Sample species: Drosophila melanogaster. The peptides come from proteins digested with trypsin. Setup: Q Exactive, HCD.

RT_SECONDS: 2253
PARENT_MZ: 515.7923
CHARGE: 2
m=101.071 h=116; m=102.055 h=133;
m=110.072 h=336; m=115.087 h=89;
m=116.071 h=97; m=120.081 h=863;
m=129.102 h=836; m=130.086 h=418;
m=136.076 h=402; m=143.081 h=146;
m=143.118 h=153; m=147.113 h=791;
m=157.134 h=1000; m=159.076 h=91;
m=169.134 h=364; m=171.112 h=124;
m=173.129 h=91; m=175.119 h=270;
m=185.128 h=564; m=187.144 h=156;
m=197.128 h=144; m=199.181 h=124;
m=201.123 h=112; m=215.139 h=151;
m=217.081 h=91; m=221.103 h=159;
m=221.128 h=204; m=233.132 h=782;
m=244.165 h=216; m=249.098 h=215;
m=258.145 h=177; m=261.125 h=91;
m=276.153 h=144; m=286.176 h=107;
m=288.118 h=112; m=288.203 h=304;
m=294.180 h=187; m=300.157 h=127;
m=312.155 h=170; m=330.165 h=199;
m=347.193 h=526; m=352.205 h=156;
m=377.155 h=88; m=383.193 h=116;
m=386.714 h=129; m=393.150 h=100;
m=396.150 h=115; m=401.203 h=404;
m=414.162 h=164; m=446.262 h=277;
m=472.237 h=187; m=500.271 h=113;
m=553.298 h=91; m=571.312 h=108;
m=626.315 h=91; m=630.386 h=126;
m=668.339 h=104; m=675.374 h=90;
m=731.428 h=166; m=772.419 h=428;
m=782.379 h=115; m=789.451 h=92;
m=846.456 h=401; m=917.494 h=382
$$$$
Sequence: IAN[Deamidated]TLAVAEK
Chance of being right: 0.99
Competing matches: none in contention
PTMs: deamidation on N3
Formula: C45H79N11O16
Calculated monoisotopic mass: 1029.5706 Da
Mass error: -0.6 ppm
Explained intensity: 46%
Observed mass: 1029.570 Da
Fragment matches: 102.055 [imm(E)], 129.102 [y_1-H2O], 130.086 [y_1-NH3], 147.113 [y_1], 157.134 [a_2], 185.128 [b_2], 258.145 [y_2-H2O], 276.153 [y_2], 286.176 [internal TLA], 288.118 [internal AN[Deamidated]T], 300.157 [b_3], 330.165 [y_3-NH3], 347.193 [y_3], 383.193 [b_4-H2O], 401.203 [b_4], 446.262 [y_4], 500.271 [y_5-NH3], 630.386 [y_6], 731.428 [y_7], 846.456 [y_8], 917.494 [y_9]